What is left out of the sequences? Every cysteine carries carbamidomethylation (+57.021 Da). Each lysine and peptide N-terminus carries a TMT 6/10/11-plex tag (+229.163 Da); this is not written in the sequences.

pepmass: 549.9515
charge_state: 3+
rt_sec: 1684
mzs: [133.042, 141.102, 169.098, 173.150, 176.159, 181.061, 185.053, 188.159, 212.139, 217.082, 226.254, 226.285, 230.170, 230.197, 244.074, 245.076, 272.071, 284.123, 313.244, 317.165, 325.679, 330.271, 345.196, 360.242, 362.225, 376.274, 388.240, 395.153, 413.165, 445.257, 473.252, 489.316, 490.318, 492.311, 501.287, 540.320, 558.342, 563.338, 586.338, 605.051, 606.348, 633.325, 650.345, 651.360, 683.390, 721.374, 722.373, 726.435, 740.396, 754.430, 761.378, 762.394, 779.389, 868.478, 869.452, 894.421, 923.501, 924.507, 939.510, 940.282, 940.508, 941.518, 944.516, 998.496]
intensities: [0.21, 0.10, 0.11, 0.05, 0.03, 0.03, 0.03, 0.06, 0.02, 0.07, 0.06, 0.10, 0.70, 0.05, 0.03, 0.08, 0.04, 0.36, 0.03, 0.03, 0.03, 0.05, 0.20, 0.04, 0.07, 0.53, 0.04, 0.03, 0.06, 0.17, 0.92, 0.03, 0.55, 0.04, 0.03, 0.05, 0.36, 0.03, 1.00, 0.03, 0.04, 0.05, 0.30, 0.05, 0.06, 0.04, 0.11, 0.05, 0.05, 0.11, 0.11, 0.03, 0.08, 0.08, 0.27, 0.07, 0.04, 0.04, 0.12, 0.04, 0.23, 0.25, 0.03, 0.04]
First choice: DQLPADECNK (99%)
Elemental formula: C63[13C]8H116N16[15N]2O24S; Calculated monoisotopic mass: 1646.8340 Da; Bonds covered: 9 of 9; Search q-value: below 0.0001; Organism: Homo sapiens; Order not fixed by the main ion series: none
Fragment matches: 586.338 = b3, 473.252 = b2, 230.170 = cleaved tag, 490.318 = y2, 376.274 = y1, 284.123 = internal PAD, 558.342 = a3, 650.345 = y3, 869.452 = b6, 133.042 = C(cam) immonium, 345.196 = b1, 445.257 = a2, 169.098 = internal PA, 761.378 = y4-H2O, 754.430 = b5, 141.102 = internal PA-CO, 245.076 = internal DE, 779.389 = y4, 217.082 = internal DE-CO, 894.421 = y5, 413.165 = internal PADE, 683.390 = b4, 726.435 = a5, 633.325 = y3-NH3, 998.496 = b7, 317.165 = y3-NH3++, 325.679 = y3++

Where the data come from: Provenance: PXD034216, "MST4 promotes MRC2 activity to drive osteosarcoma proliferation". Sampled organism(s): Homo sapiens. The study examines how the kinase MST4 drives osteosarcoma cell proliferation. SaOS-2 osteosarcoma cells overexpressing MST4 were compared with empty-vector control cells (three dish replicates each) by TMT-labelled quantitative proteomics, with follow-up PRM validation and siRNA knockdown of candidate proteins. Sample details: strain: SaOS-2; material: osteosarcoma cells; tmt mix: MST4 overexpression and empty vector control, three replicates each. Cleavage enzyme: trypsin. MS/MS on Orbitrap Fusion, fragmentation by HCD.